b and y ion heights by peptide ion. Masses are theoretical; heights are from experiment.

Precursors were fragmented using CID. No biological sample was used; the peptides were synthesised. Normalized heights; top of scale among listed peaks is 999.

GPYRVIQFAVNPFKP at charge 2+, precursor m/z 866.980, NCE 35
318.145 8 b3
391.234 8 y3
460.255 12 y8++
474.246 21 b4
481.266 12 b8++
488.287 124 y4
516.785 24 b9++
524.285 29 y9++
566.319 30 b10++
573.314 53 b5
580.827 5 y10++
602.330 44 y5
623.341 48 b11++
630.361 9 y11++
671.867 88 b12++
686.398 105 b6
701.398 45 y6
708.411 32 y12++
745.401 135 b13++
772.435 44 y7
789.943 13 y13++
809.449 298 b14++
814.457 153 b7
838.470 56 y14++
919.504 19 y8
961.525 152 b8
1032.562 109 b9
1047.562 19 y9
1131.631 460 b10
1160.646 15 y10
1245.674 999 b11
1259.715 14 y11
1342.727 9 b12
1415.816 4 y12
1489.795 202 b13
1578.879 2 y13
1617.890 7 b14

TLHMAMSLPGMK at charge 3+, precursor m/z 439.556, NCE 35
139.580 2 y2++
147.113 19 y1
215.139 23 b2
216.617 230 y4++
273.159 45 y5++
277.641 33 b5++
278.153 9 y2
316.675 83 y6++
335.175 50 y3
343.162 155 b6++
352.198 25 b3
382.196 94 y7++
386.678 91 b7++
417.714 32 y8++
432.228 999 y4
483.234 32 y9++
483.238 32 b4
491.746 9 b9++
520.257 3 b10++
545.312 136 y5
551.764 97 y10++
608.306 15 y11++
632.344 470 y6
685.316 77 b6
763.384 27 y7
772.348 103 b7
834.421 2 y8
885.432 52 b8

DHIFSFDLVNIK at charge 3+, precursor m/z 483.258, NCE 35
147.113 17 y1
237.158 14 y4++
253.093 31 b2
257.126 8 b4++
260.197 33 y2
293.700 242 y5++
300.642 19 b5++
351.213 399 y6++
366.177 48 b3
374.177 569 b6++
374.240 569 y3
424.747 164 y7++
431.690 556 b7++
468.263 99 y8++
473.308 999 y4
488.232 74 b8++
513.246 111 b4
537.766 275 b9++
541.798 5 y9++
586.392 474 y5
594.788 427 b10++
598.340 12 y10++
600.278 195 b5
651.330 75 b11++
666.869 12 y11++
701.419 503 y6
747.346 161 b6
848.488 13 y7
862.373 344 b7
935.520 1 y8
975.457 30 b8
1188.568 2 b10

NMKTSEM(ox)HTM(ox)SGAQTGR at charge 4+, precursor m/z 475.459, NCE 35
167.098 30 y3++
175.119 24 y1
231.127 109 y4++
232.140 183 y2
238.120 5 b4++
246.091 37 b2
266.646 29 y5++
281.636 1 b5++
295.156 24 y6++
325.806 4 b8+++
333.188 672 y3
338.672 17 y7++
346.158 22 b6++
354.498 9 y10+++
359.488 9 b9+++
374.186 21 b3
408.500 79 b10+++
412.190 17 y8++
437.511 133 b11+++
446.524 53 y12+++
456.518 959 b12+++
461.247 463 y4
462.714 769 y9++
480.197 143 b13+++
509.217 14 y14+++
522.883 439 b14+++
531.243 3 y10++
532.284 102 y5
538.729 26 b9++
551.915 201 y15+++
562.265 12 b5
575.573 18 b16+++
589.305 74 y6
595.596 77 y16+++
604.761 29 y11++
612.246 48 b10++
655.762 119 b11++
669.282 7 y12++
676.337 68 y7
684.273 999 b12++
691.308 26 b6
712.798 11 y13++
719.792 781 b13++
763.322 1 y14++
783.821 109 b14++
838.343 2 b7
1076.450 1 b9

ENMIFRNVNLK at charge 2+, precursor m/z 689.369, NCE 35
244.093 237 b2
260.197 243 y2
294.179 19 y5++
374.240 321 y3
375.133 346 b3
396.197 2 b6++
445.764 66 y7++
453.219 25 b7++
473.308 102 y4
488.217 109 b4
502.306 82 y8++
502.753 152 b8++
559.774 225 b9++
587.351 181 y5
616.316 210 b10++
635.286 55 b5
743.452 336 y6
791.387 198 b6
890.521 986 y7
905.430 210 b7
1003.605 425 y8
1004.498 919 b8
1118.541 999 b9
1134.645 159 y9
1231.625 973 b10
1248.688 32 y10

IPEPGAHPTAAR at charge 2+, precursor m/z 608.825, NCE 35
175.119 4 y1
211.144 32 b2
246.156 5 y2
317.193 8 y3
326.680 19 y6++
340.187 87 b3
362.198 7 y7++
390.709 21 y8++
400.208 3 b8++
418.241 8 y4
437.239 4 b4
439.236 999 y9++
486.251 10 b10++
494.261 12 b5
503.757 76 y10++
515.294 235 y5
521.769 4 b11++
552.283 570 y11++
565.298 48 b6
652.353 102 y6
702.357 84 b7
723.390 23 y7
780.411 34 y8
799.410 4 b8
877.464 470 y9
900.457 3 b9
971.495 10 b10
1006.506 103 y10
1042.532 22 b11
1103.559 15 y11

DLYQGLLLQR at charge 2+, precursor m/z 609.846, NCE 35
175.119 30 y1
229.118 115 b2
303.178 328 y2
350.229 1 y6++
392.182 270 b3
414.259 46 y7++
416.262 779 y3
495.790 999 y8++
520.240 184 b4
529.346 728 y4
552.332 28 y9++
577.262 102 b5
642.430 165 y5
690.346 357 b6
699.451 992 y6
803.430 390 b7
827.510 550 y7
916.514 264 b8
990.573 148 y8
1044.572 118 b9

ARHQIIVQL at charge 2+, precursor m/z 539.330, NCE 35
228.146 88 b2
247.135 4 b4++
260.160 97 y2
303.677 42 b5++
359.229 82 y3
360.219 160 b6++
365.204 18 b3
409.753 234 b7++
472.313 47 y4
473.783 999 b8++
493.263 46 b4
585.397 15 y5
606.347 195 b5
713.456 10 y6
719.431 327 b6
818.500 409 b7
850.515 22 y7
946.558 9 b8
1006.616 1 y8

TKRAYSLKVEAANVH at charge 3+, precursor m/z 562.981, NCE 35
185.098 5 y3++
193.629 1 b3++
229.148 30 b4++
230.150 8 b2
255.145 44 y2
256.135 6 y5++
354.195 5 b6++
369.188 38 y3
370.190 37 y7++
386.251 38 b3
410.737 44 b7++
434.238 81 y8++
440.225 120 y4
457.288 31 b4
474.785 867 b8++
490.780 23 y9++
511.262 469 y5
524.319 976 b9++
534.296 36 y10++
588.840 307 b10++
615.828 25 y11++
620.352 45 b5
624.359 198 b11++
640.305 508 y6
651.346 43 y12++
659.878 87 b12++
707.383 101 b6
716.899 270 b13++
729.397 78 y13++
739.373 639 y7
766.433 999 b14++
793.444 15 y14++
820.468 434 b7
867.468 45 y8
948.562 129 b8
980.552 3 y9
1047.631 26 b9
1067.584 3 y10
1176.674 14 b10
1230.648 1 y11
1247.711 3 b11
1318.748 5 b12